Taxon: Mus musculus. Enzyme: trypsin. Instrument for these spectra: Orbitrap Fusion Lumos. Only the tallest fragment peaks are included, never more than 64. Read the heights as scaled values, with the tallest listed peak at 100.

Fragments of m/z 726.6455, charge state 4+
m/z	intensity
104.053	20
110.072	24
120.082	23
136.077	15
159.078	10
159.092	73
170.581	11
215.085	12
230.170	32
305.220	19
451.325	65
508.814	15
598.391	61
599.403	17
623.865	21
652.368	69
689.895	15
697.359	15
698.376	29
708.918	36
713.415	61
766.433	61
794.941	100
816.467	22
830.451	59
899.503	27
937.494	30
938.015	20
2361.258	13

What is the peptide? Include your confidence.
[+304.2071]-K[+304.2071]FC[+57.0215]TTGIDGAMTIWDFK[+304.2071] (90%)

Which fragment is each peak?
immonium M (104.053) | immonium F (120.082) | int(TG) (159.078) | immonium W (159.092) | y1+ (451.325) | y2+ (598.391) | b5++ (623.865) | b6++ (652.368) | b7++ (708.918) | y3+ (713.415) | b8++ (766.433) | b9++ (794.941) | b10++ (830.451) | y4+ (899.503) | b12-H2O++ (937.494)